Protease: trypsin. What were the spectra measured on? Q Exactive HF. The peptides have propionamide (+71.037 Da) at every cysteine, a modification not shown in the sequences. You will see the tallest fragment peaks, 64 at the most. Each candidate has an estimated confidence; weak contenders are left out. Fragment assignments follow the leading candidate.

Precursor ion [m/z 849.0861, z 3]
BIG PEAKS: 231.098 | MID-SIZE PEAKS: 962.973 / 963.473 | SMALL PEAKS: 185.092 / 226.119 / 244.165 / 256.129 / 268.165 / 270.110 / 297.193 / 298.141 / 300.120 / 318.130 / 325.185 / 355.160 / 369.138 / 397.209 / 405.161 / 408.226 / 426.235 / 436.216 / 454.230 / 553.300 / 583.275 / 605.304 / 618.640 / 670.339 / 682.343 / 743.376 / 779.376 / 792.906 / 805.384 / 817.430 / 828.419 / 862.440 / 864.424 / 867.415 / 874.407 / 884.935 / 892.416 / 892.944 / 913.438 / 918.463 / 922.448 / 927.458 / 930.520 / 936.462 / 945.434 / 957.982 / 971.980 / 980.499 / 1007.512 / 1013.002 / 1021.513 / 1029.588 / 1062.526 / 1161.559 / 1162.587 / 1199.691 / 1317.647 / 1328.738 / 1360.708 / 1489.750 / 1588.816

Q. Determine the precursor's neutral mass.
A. Computed: 2544.236 Da. Method: (m/z − 1.00728) × 3.

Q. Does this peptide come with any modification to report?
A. No modification to report.

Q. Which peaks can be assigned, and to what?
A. 231.098 [y(2) +PD], 318.130 [y(3) +S], 405.161 [y(4) +S], 325.185 [b(4)], 454.230 [b(5) +E], 553.300 [b(6) +V], 682.343 [b(7) +E], 867.415 [b(9) +NA], 980.499 [b(10) +L], 1317.647 [b(13) +AEH], 743.376 [b(15)^2 +PA], 792.906 [b(16)^2 +V], 828.419 [b(17)^2 +A], 892.944 [b(18)^2 +E], 936.462 [b(19)^2 +S], 971.980 [b(20)^2 +A], 1021.513 [b(21)^2 +V], 300.120 [y(3)-18], 436.216 [b(5)-18], 963.473 [b(10)-17], 1162.587 [b(12)-18], 927.458 [b(19)-18^2], 962.973 [b(20)-18^2], 1013.002 [b(21)-17^2], 1062.526 [b(22)-17^2], 297.193 [a(4)], 426.235 [a(5)], 185.092 [internal SP], 226.119 [internal GPA], 268.165 [internal PAV], 298.141 [internal PAE], 355.160 [internal GPAE], 397.209 [internal PAEV]

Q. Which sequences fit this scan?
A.
* VGPAEVENALAEHPAVAESAVVSSPD, near certain

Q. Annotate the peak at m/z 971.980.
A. That's b(20)^2 at m/z 971.980, in other words the first 20 residues (VGPAEVENALAEHPAVAESA), charge 2+.

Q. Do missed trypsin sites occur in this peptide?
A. No.

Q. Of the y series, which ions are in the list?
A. y2, y3 and y4.